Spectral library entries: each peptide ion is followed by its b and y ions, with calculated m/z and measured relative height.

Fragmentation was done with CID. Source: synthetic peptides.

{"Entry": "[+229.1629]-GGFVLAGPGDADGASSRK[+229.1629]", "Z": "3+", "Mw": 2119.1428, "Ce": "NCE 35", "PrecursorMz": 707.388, "ms2": [[344.21,10,"b2"],[376.28,60,"y1"],[417.75,999,"y6++"],[475.27,30,"y7++"],[491.28,60,"b3"],[510.79,529,"y8++"],[568.30,20,"y9++"],[590.35,260,"b4"],[619.41,20,"y3"],[645.34,100,"y11++"],[673.85,180,"y12++"],[765.91,100,"y14++"],[774.47,180,"b6"],[777.48,10,"y5"],[815.44,40,"y15++"],[831.49,120,"b7"],[834.50,70,"y6"],[872.94,20,"b17++"],[917.49,20,"y17++"],[949.53,20,"y7"],[985.57,10,"b9"],[1020.56,30,"y8"],[1100.59,250,"b10"],[1135.59,10,"y9"],[1286.66,250,"b12"],[1289.66,20,"y11"],[1346.69,10,"y12"]]}

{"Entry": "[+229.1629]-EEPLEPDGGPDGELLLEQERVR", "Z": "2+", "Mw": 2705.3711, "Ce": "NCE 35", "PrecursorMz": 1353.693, "ms2": [[488.26,160,"b2"],[585.31,20,"b3"],[671.38,70,"y11++"],[687.39,30,"y5"],[698.39,50,"b4"],[827.43,430,"b5"],[834.44,120,"y15++"],[1039.51,999,"b7"],[1042.60,30,"y8"],[1061.54,30,"y19++"],[1096.54,40,"b8"],[1153.56,20,"b9"],[1155.68,60,"y9"],[1174.59,20,"y21++"],[1284.73,20,"y10"],[1341.75,210,"y11"],[1365.64,210,"b11"],[1551.70,40,"b13"],[1553.83,30,"y13"],[1667.87,480,"y15"],[1879.95,50,"y17"]]}

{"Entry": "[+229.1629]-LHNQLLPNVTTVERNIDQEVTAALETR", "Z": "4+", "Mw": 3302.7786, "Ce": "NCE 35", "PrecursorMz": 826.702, "ms2": [[276.17,30,"y2"],[297.68,10,"b3++"],[343.25,20,"b1"],[361.71,180,"b4++"],[405.21,30,"y3"],[418.25,310,"b5++"],[474.80,260,"b6++"],[480.31,30,"b2"],[518.29,70,"y4"],[523.32,10,"b7++"],[580.34,40,"b8++"],[589.33,100,"y5"],[594.36,40,"b3"],[615.69,20,"b14+++"],[616.81,20,"y11++"],[629.88,100,"b9++"],[653.70,10,"b15+++"],[660.37,110,"y6"],[680.40,30,"b10++"],[682.69,10,"y18+++"],[691.40,20,"b16+++"],[722.41,40,"b4"],[729.74,60,"b17+++"],[730.92,10,"b11++"],[761.42,260,"y7"],[772.43,90,"b18+++"],[780.46,50,"b12++"],[786.07,410,"y21+++"],[808.42,40,"y14++"],[815.44,130,"b19+++"],[835.50,30,"b5"],[844.98,20,"b13++"],[848.46,100,"b20+++"],[860.48,40,"y8"],[861.46,30,"y23+++"],[872.94,30,"y15++"],[882.15,130,"b21+++"],[904.15,10,"y24+++"],[905.83,40,"b22+++"],[923.03,30,"b14++"],[929.50,90,"b23+++"],[942.16,10,"y25+++"],[948.58,270,"b6"],[967.20,30,"b24+++"],[973.00,50,"y17++"],[980.05,10,"b15++"],[989.53,20,"y9"],[1010.21,30,"b25+++"],[1023.53,140,"y18++"],[1036.59,70,"b16++"],[1045.64,10,"b7"],[1073.06,30,"y19++"],[1094.11,30,"b17++"],[1117.58,40,"y10"],[1130.08,10,"y20++"],[1158.14,30,"b18++"],[1159.68,20,"b8"],[1178.61,999,"y21++"],[1222.66,80,"b19++"],[1232.61,20,"y11"],[1235.15,80,"y22++"],[1272.19,10,"b20++"],[1291.69,50,"y23++"]]}

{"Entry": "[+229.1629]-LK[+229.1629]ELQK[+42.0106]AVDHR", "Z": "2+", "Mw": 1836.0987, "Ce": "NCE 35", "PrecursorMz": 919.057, "ms2": [[312.18,370,"y2"],[427.20,10,"y3"],[597.31,20,"y5"],[656.42,20,"b7++"],[700.51,40,"b2"],[705.96,10,"b8++"],[747.93,30,"y10++"],[763.47,80,"b9++"],[767.42,30,"y6"],[829.55,80,"b3"],[832.00,50,"b10++"],[895.47,20,"y7"],[942.64,30,"b4"],[1008.56,40,"y8"],[1070.70,50,"b5"],[1137.60,20,"y9"],[1240.80,50,"b6"],[1311.84,40,"b7"],[1410.91,60,"b8"],[1494.86,20,"y10"],[1525.94,999,"b9"],[1662.99,60,"b10"]]}

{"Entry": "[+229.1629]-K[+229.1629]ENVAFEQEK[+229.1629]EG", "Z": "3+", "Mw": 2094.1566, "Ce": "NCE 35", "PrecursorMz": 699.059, "ms2": [[294.22,20,"b1++"],[346.19,10,"y4++"],[358.74,180,"b2++"],[410.22,20,"y5++"],[415.76,420,"b3++"],[465.29,280,"b4++"],[474.75,40,"y6++"],[500.81,779,"b5++"],[548.28,40,"y7++"],[562.34,649,"y3"],[574.35,569,"b6++"],[583.80,30,"y8++"],[587.43,70,"b1"],[633.33,40,"y9++"],[638.87,899,"b7++"],[691.38,260,"y4"],[702.90,210,"b8++"],[716.47,50,"b2"],[754.88,30,"y11++"],[767.42,999,"b9++"],[819.44,360,"y5"],[830.51,100,"b3"],[929.58,130,"b4"],[946.05,30,"b10++"],[948.48,270,"y6"],[1000.62,190,"b5"],[1010.57,20,"b11++"],[1095.55,230,"y7"],[1147.69,100,"b6"],[1166.59,120,"y8"],[1265.66,10,"y9"],[1276.73,90,"b7"],[1379.70,30,"y10"],[1404.79,10,"b8"],[1508.74,10,"y11"]]}

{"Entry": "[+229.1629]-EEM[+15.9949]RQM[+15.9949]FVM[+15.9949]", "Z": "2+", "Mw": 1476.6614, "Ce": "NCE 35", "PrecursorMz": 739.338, "ms2": [[265.12,30,"y2"],[359.21,120,"b1"],[412.19,30,"y3"],[460.23,80,"b5++"],[488.26,260,"b2"],[533.75,60,"b6++"],[559.23,20,"y4"],[560.24,20,"y8++"],[607.28,140,"b7++"],[635.29,30,"b3"],[656.82,999,"b8++"],[687.28,20,"y5"],[791.39,40,"b4"],[843.39,30,"y6"],[919.45,40,"b5"],[990.42,140,"y7"],[1066.49,20,"b6"],[1119.46,50,"y8"],[1213.55,20,"b7"],[1312.62,40,"b8"]]}

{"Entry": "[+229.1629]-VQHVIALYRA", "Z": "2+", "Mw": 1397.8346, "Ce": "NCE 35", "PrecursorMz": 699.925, "ms2": [[329.24,470,"b1"],[403.76,206,"b5++"],[409.22,88,"y3"],[439.28,558,"b6++"],[457.30,558,"b2"],[495.82,206,"b7++"],[522.30,147,"y4"],[577.35,88,"b8++"],[593.34,294,"y5"],[594.36,999,"b3"],[655.40,940,"b9++"],[693.42,59,"b4"],[706.42,353,"y6"],[805.49,382,"y7"],[806.51,617,"b5"],[877.55,323,"b6"],[942.55,558,"y8"],[990.63,206,"b7"],[1070.61,705,"y9"],[1153.69,88,"b8"]]}

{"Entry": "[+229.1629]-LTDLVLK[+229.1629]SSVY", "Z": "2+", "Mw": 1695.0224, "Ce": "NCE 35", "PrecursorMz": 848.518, "ms2": [[343.25,130,"b1"],[444.30,70,"b2"],[559.33,909,"b3"],[621.42,529,"b7++"],[664.93,340,"b8++"],[672.41,240,"b4"],[708.45,929,"b9++"],[757.98,999,"b10++"],[771.48,340,"b5"],[812.47,270,"y5"],[884.57,190,"b6"],[925.56,330,"y6"],[1024.62,190,"y7"],[1137.71,829,"y8"],[1241.82,20,"b7"],[1252.73,130,"y9"],[1353.78,270,"y10"]]}

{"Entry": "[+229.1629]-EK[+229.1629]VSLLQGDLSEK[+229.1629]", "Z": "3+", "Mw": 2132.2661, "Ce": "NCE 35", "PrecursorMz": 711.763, "ms2": [[353.22,10,"y4++"],[358.74,40,"b2++"],[359.21,60,"b1"],[376.28,390,"y1"],[408.27,110,"b3++"],[410.73,10,"y5++"],[439.25,20,"y6++"],[451.79,410,"b4++"],[503.27,40,"y7++"],[505.32,240,"y2"],[508.33,629,"b5++"],[559.82,20,"y8++"],[564.87,999,"b6++"],[592.35,629,"y3"],[616.36,50,"y9++"],[628.90,739,"b7++"],[657.41,340,"b8++"],[659.87,80,"y10++"],[705.43,719,"y4"],[714.93,360,"b9++"],[716.47,140,"b2"],[771.47,500,"b10++"],[814.98,180,"b11++"],[815.54,270,"b3"],[820.46,210,"y5"],[877.48,619,"y6"],[879.51,320,"b12++"],[888.04,80,"y12++"],[902.57,130,"b4"],[1005.54,220,"y7"],[1015.66,90,"b5"],[1118.63,100,"y8"],[1128.74,120,"b6"],[1231.71,20,"y9"],[1256.80,30,"b7"],[1318.74,30,"y10"],[1428.85,10,"b9"]]}